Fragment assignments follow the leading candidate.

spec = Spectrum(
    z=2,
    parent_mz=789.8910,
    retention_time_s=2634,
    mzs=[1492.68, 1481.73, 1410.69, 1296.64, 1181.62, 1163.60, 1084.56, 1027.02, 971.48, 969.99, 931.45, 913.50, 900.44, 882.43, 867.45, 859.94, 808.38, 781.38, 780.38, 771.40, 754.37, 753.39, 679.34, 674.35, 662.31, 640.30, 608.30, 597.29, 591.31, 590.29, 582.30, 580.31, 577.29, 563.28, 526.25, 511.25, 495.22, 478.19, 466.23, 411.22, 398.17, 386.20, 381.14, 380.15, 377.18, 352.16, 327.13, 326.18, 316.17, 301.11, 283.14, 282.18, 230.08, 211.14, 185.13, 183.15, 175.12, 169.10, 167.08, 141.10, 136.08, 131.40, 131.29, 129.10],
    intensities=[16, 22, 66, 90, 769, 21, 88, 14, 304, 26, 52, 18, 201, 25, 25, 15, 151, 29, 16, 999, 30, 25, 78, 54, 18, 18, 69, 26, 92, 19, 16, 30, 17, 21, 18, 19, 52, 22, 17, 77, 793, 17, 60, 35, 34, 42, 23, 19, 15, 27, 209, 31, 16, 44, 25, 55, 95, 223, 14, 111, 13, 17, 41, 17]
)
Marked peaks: 175.12 = y1 | 377.18 = y3 | 577.29 = y5 | 674.35 = y6 | 771.40 = y7 | 386.20 = y7++ | 900.44 = y8 | 971.48 = y9 | 1084.56 = y10 | 1181.62 = y11 | 591.31 = y11++ | 1296.64 = y12 | 1410.69 = y13 | 1481.73 = y14 | 169.10 = b2 | 283.14 = b3 | 398.17 = b4 | 495.22 = b5 | 608.30 = b6 | 679.34 = b7 | 808.38 = b8 | 753.39 = y7-H2O | 754.37 = y7-NH3 | 882.43 = y8-H2O | 1163.60 = y11-H2O | 380.15 = b4-H2O | 381.14 = b4-NH3 | 478.19 = b5-NH3 | 590.29 = b6-H2O | 662.31 = b7-NH3 | 141.10 = a2 | 580.31 = a6 | 780.38 = a8 | 781.38 = parent-NH3++ | 183.15 = PI-CO internal | 185.13 = IA internal | 211.14 = PI internal | 230.08 = ND internal | 282.18 = PIA internal | 301.11 = AND internal | 327.13 = NDP internal | 411.22 = PIAE internal | 597.29 = PPSLSD internal
Matches:
1. PANDPIAEPPSLSDR, 99%
Modifications: none
Precursor error: -0.7 ppm
Bond coverage: 12 of 14
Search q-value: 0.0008
Precursor neutral mass: 1577.767 Da
Order not shown by the fragments: S11-L12, S13-D14

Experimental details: Species: Paracoccus denitrificans SD1. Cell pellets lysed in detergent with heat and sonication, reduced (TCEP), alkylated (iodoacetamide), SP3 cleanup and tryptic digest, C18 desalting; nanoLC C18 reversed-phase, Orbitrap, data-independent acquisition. Experimental condition: material: cells. The enzyme used for digestion was trypsin. Spectra from Orbitrap Exploris 480, fragmentation method HCD.